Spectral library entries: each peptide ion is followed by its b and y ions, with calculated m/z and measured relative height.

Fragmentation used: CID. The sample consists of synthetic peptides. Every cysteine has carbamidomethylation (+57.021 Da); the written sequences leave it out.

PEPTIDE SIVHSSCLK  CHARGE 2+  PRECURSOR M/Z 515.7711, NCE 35
peak 415.713 1000 [y7++], peak 366.179 620 [y6++], peak 731.350 620 [y6+], peak 594.292 610 [y5+], peak 507.260 370 [y4+], peak 830.419 340 [y7+], peak 437.251 190 [b4+], peak 201.123 180 [b2+]
peak 884.429 110 [b8+], peak 472.255 60 [y8++], peak 300.192 50 [b3+], peak 420.228 30 [y3+], peak 524.283 30 [b5+], peak 771.345 30 [b7+], peak 386.176 20 [b7++], peak 260.197 10 [y2+]

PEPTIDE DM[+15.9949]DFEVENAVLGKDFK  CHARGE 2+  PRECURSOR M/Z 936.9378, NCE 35
peak 879.424 1000 [y15++], peak 748.393 542 [y13++], peak 806.477 417 [y7+], peak 707.409 375 [y6+], peak 1120.600 375 [y10+], peak 594.325 333 [y5+], peak 1219.668 292 [y11+], peak 1579.694 292 [b14+]
peak 991.557 250 [y9+], peak 294.181 167 [y2+], peak 877.514 167 [y8+], peak 1067.399 167 [b9+], peak 1348.711 167 [y12+], peak 409.208 125 [y3+], peak 654.208 125 [b5+], peak 753.276 125 [b6+]
peak 805.907 125 [y14++], peak 1166.467 125 [b10+], peak 378.097 83 [b3+], peak 525.165 83 [b4+], peak 537.303 83 [y4+], peak 882.319 83 [b7+], peak 1279.551 83 [b11+], peak 790.351 42 [b14++]
peak 863.885 42 [b15++], peak 1726.763 42 [b15+]

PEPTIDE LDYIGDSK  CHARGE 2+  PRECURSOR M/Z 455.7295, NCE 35
peak 682.341 1000 [y6+], peak 399.187 740 [y7++], peak 406.193 480 [y4+], peak 229.118 350 [b2+], peak 797.368 260 [y7+], peak 519.277 240 [y5+], peak 392.182 200 [b3+], peak 234.145 170 [y2+]
peak 677.314 130 [b6+], peak 505.266 120 [b4+], peak 341.674 60 [y6++], peak 764.346 40 [b7+], peak 147.113 20 [y1+], peak 349.172 20 [y3+]

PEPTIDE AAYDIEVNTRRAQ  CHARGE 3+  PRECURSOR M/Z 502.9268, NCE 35
peak 682.849 1000 [y11++], peak 601.318 180 [y10++], peak 543.804 140 [y9++], peak 487.262 120 [y8++], peak 718.368 70 [y12++], peak 680.852 50 [b12++], peak 422.741 30 [y7++], peak 306.145 20 [b3+]
peak 421.172 20 [b4+], peak 534.256 20 [b5+], peak 631.363 10 [y5+]

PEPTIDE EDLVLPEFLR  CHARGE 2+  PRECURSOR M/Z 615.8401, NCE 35
peak 661.367 1000 [y5+], peak 774.451 600 [y6+], peak 570.313 290 [b5+], peak 457.229 170 [b4+], peak 873.519 140 [y7+], peak 358.161 100 [b3+], peak 986.603 40 [y8+], peak 245.077 30 [b2+]
peak 435.271 20 [y3+], peak 493.805 20 [y8++], peak 564.314 20 [y4+], peak 551.319 10 [y9++]

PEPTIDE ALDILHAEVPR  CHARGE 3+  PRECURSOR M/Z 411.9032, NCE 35
peak 525.291 1000 [y9++], peak 185.128 70 [b2+], peak 581.833 40 [y10++], peak 467.777 30 [y8++], peak 300.155 20 [b3+], peak 354.693 20 [y6++], peak 571.320 20 [y5+]

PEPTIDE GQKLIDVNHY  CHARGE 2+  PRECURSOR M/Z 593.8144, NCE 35
peak 760.362 1000 [y6+], peak 873.446 910 [y7+], peak 647.278 770 [y5+], peak 501.274 750 [y8++], peak 427.266 570 [b4+], peak 532.251 500 [y4+], peak 655.377 470 [b6+], peak 540.350 450 [b5+]
peak 503.277 420 [b9++], peak 433.183 230 [y3+], peak 1001.541 220 [y8+], peak 754.446 180 [b7+], peak 319.140 160 [y2+], peak 868.489 140 [b8+], peak 314.182 130 [b3+], peak 186.087 70 [b2+]
peak 434.748 40 [b8++], peak 1005.548 30 [b9+], peak 182.081 20 [y1+], peak 380.685 20 [y6++], peak 565.304 20 [y9++]

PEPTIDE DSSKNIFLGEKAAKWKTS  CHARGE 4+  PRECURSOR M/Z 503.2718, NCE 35
peak 609.846 1000 [y11++], peak 610.320 960 [b11++], peak 553.304 710 [y10++], peak 603.340 450 [y16+++], peak 645.320 440 [b6+], peak 683.380 270 [y12++], peak 407.215 220 [b11+++], peak 792.389 220 [b7+]
peak 455.922 180 [y12+++], peak 601.997 140 [b16+++], peak 396.698 70 [b7++], peak 460.272 70 [y8++], peak 532.236 70 [b5+], peak 453.240 60 [b8++], peak 369.205 50 [y10+++], peak 360.706 40 [y6++]
peak 635.679 40 [b17+++], peak 203.066 30 [b2+], peak 481.751 30 [b9++], peak 521.272 30 [y4+], peak 524.793 30 [y9++], peak 745.404 30 [b14++], peak 796.943 30 [y14++], peak 261.140 20 [y4++]
peak 323.164 20 [b6++], peak 335.193 20 [y3+], peak 418.193 20 [b4+], peak 574.330 20 [y15+++], peak 632.351 20 [y17+++], peak 720.404 20 [y6+], peak 791.441 20 [y7+], peak 207.098 10 [y2+]
peak 307.184 10 [y8+++], peak 325.187 10 [y5++], peak 454.574 10 [b13+++], peak 493.617 10 [y13+++], peak 649.367 10 [y5+], peak 739.922 10 [y13++]

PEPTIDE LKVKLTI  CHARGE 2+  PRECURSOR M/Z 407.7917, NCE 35
peak 573.397 1000 [y5+], peak 351.250 310 [y6++], peak 242.186 250 [b2+], peak 342.244 140 [b6++], peak 683.481 140 [b6+], peak 474.329 100 [y4+], peak 701.492 90 [y6+], peak 341.255 80 [b3+]
peak 132.102 50 [y1+], peak 233.150 50 [y2+], peak 582.434 50 [b5+], peak 469.350 40 [b4+], peak 346.234 20 [y3+]

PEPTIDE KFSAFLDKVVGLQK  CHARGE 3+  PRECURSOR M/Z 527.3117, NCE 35
peak 726.417 1000 [y13++], peak 653.382 340 [b12++], peak 544.345 210 [y5+], peak 643.414 140 [y6+], peak 445.277 130 [y4+], peak 717.411 130 [b13++], peak 386.258 110 [y7++], peak 518.795 90 [b9++]
peak 809.419 80 [b7+], peak 568.329 50 [b10++], peak 573.848 40 [y10++], peak 609.366 40 [y11++], peak 694.392 40 [b6+], peak 469.261 30 [b8++], peak 937.514 30 [b8+], peak 276.171 20 [b2+]
peak 322.211 20 [y6++], peak 434.240 20 [b4+], peak 443.771 20 [y8++], peak 581.308 20 [b5+], peak 771.509 20 [y7+], peak 886.536 20 [y8+], peak 275.171 10 [y2+], peak 388.255 10 [y3+]
peak 500.314 10 [y9++], peak 596.840 10 [b11++]

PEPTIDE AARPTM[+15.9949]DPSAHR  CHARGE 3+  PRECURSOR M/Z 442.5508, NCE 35
peak 284.154 1000 [y5++], peak 759.345 610 [b7+], peak 567.300 470 [y5+], peak 380.176 380 [b7++], peak 470.247 250 [y4+], peak 383.215 130 [y3+], peak 682.327 120 [y6+], peak 341.667 90 [y6++]
peak 322.663 80 [b6++], peak 472.219 80 [b9++], peak 627.804 80 [y11++], peak 312.178 70 [y2+], peak 175.119 60 [y1+], peak 497.283 60 [b5+], peak 644.318 60 [b6+], peak 299.183 50 [b3+]
peak 592.285 50 [y10++], peak 143.081 30 [b2+], peak 428.703 30 [b8++], peak 576.267 30 [b11++]